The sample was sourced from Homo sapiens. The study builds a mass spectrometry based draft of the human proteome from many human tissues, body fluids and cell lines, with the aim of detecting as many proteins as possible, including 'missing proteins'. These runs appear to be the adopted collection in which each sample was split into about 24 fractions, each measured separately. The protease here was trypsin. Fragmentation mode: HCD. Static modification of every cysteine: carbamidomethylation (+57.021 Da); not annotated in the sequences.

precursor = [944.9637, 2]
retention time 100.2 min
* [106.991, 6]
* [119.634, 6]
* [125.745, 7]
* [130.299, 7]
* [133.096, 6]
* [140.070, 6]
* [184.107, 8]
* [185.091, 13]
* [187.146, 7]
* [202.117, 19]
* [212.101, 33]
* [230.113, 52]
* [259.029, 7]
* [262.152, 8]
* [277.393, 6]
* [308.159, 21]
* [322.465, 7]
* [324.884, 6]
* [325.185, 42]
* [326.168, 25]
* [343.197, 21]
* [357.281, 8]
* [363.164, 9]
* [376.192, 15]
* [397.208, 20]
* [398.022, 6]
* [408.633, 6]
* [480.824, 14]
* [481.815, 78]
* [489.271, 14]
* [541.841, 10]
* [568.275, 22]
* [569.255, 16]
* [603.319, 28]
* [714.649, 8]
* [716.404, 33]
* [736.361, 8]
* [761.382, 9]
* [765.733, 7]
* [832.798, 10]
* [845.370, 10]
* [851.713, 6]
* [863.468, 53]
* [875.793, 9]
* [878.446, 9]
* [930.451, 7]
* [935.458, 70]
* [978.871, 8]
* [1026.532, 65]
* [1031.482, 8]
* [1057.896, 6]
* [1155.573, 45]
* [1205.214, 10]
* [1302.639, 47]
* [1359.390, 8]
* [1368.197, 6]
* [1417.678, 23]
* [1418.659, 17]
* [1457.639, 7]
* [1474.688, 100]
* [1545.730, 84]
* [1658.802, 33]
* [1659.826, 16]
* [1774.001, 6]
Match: QTIAGDFEYFLNLNSR picked at isotope +1 - strong
Molecular formula: C85H126N22O27 | Share of listed intensity explained: 68% | Cleavages seen: 13 of 15
Peak assignments: 262.152: y2, 376.192: y3, 489.271: y4, 603.319: y5, 716.404: y6, 863.468: y7, 1026.532: y8, 1155.573: y9, 1302.639: y10, 1417.678: y11, 1474.688: y12, 1545.730: y13, 1658.802: y14, 230.113: b2, 343.197: b3, 212.101: b2-H2O, 325.185: b3-H2O, 326.168: b3-NH3, 397.208: b4-NH3, 568.275: b6-H2O, 569.255: b6-NH3, 845.370: b8-NH3, 202.117: a2, 935.458: prec-H2O++